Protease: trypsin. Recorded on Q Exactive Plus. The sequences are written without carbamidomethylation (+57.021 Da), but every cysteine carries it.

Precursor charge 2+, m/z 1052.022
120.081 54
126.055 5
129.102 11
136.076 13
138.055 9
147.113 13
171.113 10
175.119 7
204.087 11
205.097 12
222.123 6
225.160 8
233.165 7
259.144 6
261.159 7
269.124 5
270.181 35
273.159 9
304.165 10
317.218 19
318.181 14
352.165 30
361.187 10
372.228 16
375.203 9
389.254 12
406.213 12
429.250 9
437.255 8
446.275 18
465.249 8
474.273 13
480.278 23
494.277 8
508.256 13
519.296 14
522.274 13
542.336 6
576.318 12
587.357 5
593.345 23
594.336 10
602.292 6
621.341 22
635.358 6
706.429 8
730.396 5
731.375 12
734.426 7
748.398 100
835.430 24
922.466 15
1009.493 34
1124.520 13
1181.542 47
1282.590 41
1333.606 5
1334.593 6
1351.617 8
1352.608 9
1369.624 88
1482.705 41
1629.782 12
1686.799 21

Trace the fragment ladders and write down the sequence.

The precursor has m/z 1052.022 and charge 2+, which gives a neutral mass of 2102.029 Da.

Series: y; read from: C-terminus; start: water plus a proton (19.018):
y1 147.113: +128.095 = K
y3 317.218: +170.105 = a gap that may be A + V, or G + L/I (this step gives no order)
y4 480.278: +163.060 = Y
y ion 748.398: +268.120 = an unresolved gap
y ion 835.430: +87.032 = S
y ion 922.466: +87.036 = S
y ion 1009.493: +87.027 = S
y ion 1124.520: +115.027 = D
y ion 1181.542: +57.022 = G
y ion 1282.590: +101.048 = T
y ion 1369.624: +87.034 = S
y ion 1482.705: +113.081 = L/I
y ion 1629.782: +147.077 = F
y ion 1686.799: +57.017 = G
From the last y ion to the whole peptide (MH+): 416.24 = an unresolved gap

Stepping through the b ions from the N-terminus, beginning from a proton (1.007):
b2 171.113: +170.106 = a gap that may be A + V, or G + L/I (this step gives no order)
b3 270.181: +99.068 = V
b5 474.273: +204.092 = a gap that may be F + G (this step gives no order)
b6 621.341: +147.068 = F
b7 734.426: +113.085 = L/I

b 270.181 plus y 1686.799 differs from the neutral mass plus two protons by 147.06 = F

These singly charged ions give only part of the sequence: [gap 170.106]VFGFLSTGDSSS[gap 268.120]Y[gap 170.105]K. Each L may be isoleucine.

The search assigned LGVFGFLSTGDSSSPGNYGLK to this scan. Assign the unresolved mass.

The gap of 170.106 is LG, calculated 170.106.
The gap of 268.120 is PGN, calculated 268.117.
The gap of 170.105 is GL, calculated 170.106.
Total: 2102.032 Da calculated, 2102.029 Da from the precursor.

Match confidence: near certain, 99%
Fragment annotation:
748.398  y7
1369.624  y14
120.081  imm(F)
1181.542  y12
1482.705  y15
1282.590  y13
270.181  b3
1009.493  y10
352.165  internal FGF
835.430  y8
593.345  a6
480.278  y4
621.341  b6
1686.799  y17
317.218  y3
446.275  a5
922.466  y9
318.181  internal GFL
136.076  imm(Y)
1124.520  y11
147.113  y1
474.273  b5
731.375  y7-17
205.097  internal FG
1629.782  y16
129.102  y1-18
171.113  b2
304.165  internal GVF
361.187  internal GVFG
1352.608  y14-17
1351.617  y14-18
465.249  internal FGFL
706.429  a7
233.165  internal FL-28
734.426  b7
261.159  internal FL
602.292  internal PGNYGL
269.124  internal PGN